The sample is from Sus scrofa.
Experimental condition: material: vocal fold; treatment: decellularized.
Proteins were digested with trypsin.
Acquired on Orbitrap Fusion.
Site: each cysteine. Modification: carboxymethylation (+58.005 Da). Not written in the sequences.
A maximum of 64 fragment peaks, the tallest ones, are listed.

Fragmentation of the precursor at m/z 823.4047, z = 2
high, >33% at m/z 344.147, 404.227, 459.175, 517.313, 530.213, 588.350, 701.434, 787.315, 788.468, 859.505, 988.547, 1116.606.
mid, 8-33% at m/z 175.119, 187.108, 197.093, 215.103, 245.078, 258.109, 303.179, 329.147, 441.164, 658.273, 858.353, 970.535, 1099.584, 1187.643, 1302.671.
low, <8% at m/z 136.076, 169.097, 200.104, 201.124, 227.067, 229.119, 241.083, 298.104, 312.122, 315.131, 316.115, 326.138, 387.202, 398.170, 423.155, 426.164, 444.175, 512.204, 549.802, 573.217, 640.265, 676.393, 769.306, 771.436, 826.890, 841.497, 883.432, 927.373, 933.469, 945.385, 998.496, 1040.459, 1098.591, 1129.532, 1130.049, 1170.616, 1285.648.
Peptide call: (fo)-SVEDAQEASLALTQR
Certainty: 0.85
Calculated mass: 1644.7955 Da; Precursor error: -0.4 ppm; Matched intensity: 95%; Precursor neutral mass: 1644.795 Da
Identified fragments: y1+ (175.119); a2+ (187.108); b2-H2O+ (197.093); internal AQ (200.104); internal SL (201.124); b2+ (215.103); internal ED-H2O (227.067); internal VE (229.119); internal ED (245.078); internal QE (258.109); internal EDA-H2O (298.104); y2+ (303.179); internal DAQ (315.131); internal EDA (316.115); b3-H2O+ (326.138); internal AQE (329.147); b3+ (344.147); y3-NH3+ (387.202); y3+ (404.227); b4-H2O+ (441.164); internal EDAQ (444.175); b4+ (459.175); b5-H2O+ (512.204); y4+ (517.313); b5+ (530.213); y10-H2O++ (549.802); y5+ (588.350); b6-H2O+ (640.265); b6+ (658.273); y6+ (701.434); b7-H2O+ (769.306); y7-NH3+ (771.436); b7+ (787.315); y7+ (788.468); y8-H2O+ (841.497); b8+ (858.353); y8+ (859.505); b9-H2O+ (927.373); b9+ (945.385); y9-H2O+ (970.535); y9+ (988.547); b10-H2O+ (1040.459); y10-H2O+ (1098.591); y10-NH3+ (1099.584); y10+ (1116.606); y11-NH3+ (1170.616); y11+ (1187.643); y12-NH3+ (1285.648); y12+ (1302.671)